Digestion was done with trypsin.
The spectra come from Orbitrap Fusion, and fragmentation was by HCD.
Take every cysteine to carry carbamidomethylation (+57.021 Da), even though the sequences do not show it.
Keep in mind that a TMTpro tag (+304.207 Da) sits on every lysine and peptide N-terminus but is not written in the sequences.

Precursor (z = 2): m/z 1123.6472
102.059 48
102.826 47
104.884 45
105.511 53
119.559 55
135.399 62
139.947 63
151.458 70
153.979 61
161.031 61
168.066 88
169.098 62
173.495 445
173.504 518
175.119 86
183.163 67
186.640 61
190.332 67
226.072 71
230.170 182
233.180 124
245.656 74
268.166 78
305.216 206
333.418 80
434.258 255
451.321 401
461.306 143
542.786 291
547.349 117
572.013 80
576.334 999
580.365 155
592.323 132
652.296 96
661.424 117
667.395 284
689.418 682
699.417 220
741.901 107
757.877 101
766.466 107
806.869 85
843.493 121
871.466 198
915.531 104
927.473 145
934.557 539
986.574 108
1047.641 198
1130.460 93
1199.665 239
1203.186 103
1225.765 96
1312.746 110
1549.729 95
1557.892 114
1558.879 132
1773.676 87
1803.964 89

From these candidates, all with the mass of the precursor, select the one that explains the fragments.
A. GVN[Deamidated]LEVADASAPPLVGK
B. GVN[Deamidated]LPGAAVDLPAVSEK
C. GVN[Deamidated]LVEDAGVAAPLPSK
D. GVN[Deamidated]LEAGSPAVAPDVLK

Answer: B (GVN[Deamidated]LPGAAVDLPAVSEK).

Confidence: confident
Interpreted peaks: 576.334 [b3], 689.418 [b4], 934.557 [y6], 451.321 [y1], 667.395 [y3], 1199.665 [b10], 305.216 [tag ion], 1047.641 [y7], 580.365 [y2], 461.306 [b2], 843.493 [b6], 661.424 [a4], 1557.892 [y13], 1312.746 [b11], 766.466 [y4], 268.166 [int. LPG], 169.098 [int. PA]